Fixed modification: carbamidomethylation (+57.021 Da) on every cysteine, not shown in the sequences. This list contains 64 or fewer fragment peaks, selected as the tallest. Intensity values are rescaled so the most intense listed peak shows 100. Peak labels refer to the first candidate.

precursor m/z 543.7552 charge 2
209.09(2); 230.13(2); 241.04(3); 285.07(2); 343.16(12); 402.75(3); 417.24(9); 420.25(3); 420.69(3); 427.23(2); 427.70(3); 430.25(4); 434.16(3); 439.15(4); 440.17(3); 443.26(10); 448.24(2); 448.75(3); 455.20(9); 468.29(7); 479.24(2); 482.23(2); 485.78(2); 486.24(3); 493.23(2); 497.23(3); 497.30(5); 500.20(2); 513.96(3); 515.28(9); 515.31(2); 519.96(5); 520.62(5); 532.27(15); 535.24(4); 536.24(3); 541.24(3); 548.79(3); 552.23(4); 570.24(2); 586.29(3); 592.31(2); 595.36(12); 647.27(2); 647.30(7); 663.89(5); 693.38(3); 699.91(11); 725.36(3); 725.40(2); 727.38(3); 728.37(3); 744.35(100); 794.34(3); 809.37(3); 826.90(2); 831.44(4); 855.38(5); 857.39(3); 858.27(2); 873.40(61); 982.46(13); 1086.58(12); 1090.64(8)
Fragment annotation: 343.16 [b3] | 417.24 [y3] | 532.27 [y4] | 535.24 [prec-NH3 2+] | 570.24 [PDDLQ[+0.9840] internal] | 647.30 [y5] | 744.35 [y6] | 855.38 [y7-H2O] | 873.40 [y7]
Hits:
1. NVEPDDLQ[+0.9840]R 98%
Formula: C44H71N13O19
Precursor mass error: -2.8 ppm
Explained intensity: 48%
Backbone bonds with an ion: 5 of 8
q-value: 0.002
Organism: Caulobacter vibrioides
Observed mass: 1085.496 Da
Order not fixed by the main ion series: N1-V2, L7-R9

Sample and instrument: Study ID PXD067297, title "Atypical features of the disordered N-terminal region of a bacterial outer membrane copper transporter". The origin of the sample is Caulobacter vibrioides NA1000. Conditions of this sample: strain: NA1000; medium: PYE. Digestion of the proteins employed trypsin. The instrument in this experiment was timsTOF Pro.